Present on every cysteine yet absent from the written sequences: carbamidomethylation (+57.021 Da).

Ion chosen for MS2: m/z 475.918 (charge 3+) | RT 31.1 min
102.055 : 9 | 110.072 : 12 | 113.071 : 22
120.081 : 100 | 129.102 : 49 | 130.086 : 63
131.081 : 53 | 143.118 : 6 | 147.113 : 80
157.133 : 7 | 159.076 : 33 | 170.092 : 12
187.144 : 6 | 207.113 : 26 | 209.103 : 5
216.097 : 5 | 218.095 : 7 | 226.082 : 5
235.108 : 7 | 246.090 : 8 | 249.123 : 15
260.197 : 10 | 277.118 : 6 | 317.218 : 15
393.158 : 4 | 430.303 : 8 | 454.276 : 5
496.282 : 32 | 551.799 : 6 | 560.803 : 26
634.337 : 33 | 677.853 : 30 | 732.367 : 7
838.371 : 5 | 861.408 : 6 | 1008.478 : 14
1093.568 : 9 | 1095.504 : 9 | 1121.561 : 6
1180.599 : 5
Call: ASFEFREELGIK, 99%
Theoretical neutral mass: 1424.7300 Da | Backbone bonds with an ion: 8 of 11 | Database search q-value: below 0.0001 | Taxon: Aliivibrio salmonicida
Peak labels:
102.055 : 9 = imm. E | 110.072 : 12 = none | 113.071 : 22 = none
120.081 : 100 = imm. F | 129.102 : 49 = y1-18 | 130.086 : 63 = y1-17
131.081 : 53 = a2 | 143.118 : 6 = none | 147.113 : 80 = y1
157.133 : 7 = none | 159.076 : 33 = b2 | 170.092 : 12 = none
187.144 : 6 = none | 207.113 : 26 = internal SF-28 | 209.103 : 5 = none
216.097 : 5 = none | 218.095 : 7 = none | 226.082 : 5 = none
235.108 : 7 = internal SF | 246.090 : 8 = none | 249.123 : 15 = internal FE-28
260.197 : 10 = y2 | 277.118 : 6 = internal FE | 317.218 : 15 = y3
393.158 : 4 = none | 430.303 : 8 = y4 | 454.276 : 5 = none
496.282 : 32 = y8(2+) | 551.799 : 6 = y9-18(2+) | 560.803 : 26 = y9(2+)
634.337 : 33 = y10(2+) | 677.853 : 30 = y11(2+) | 732.367 : 7 = none
838.371 : 5 = none | 861.408 : 6 = none | 1008.478 : 14 = none
1093.568 : 9 = none | 1095.504 : 9 = none | 1121.561 : 6 = none
1180.599 : 5 = none

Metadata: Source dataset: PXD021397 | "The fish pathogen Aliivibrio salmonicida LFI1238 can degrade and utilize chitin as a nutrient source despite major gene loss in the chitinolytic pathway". Species sampled: Aliivibrio salmonicida LFI1238. Conditions of this sample: strain: LFI1238; medium: minimal medium with 1% beta-chitin as sole carbon source; time: mid-exponential phase. Protein cleavage by trypsin. The mass spectrometer used was Q Exactive, with HCD as the fragmentation method.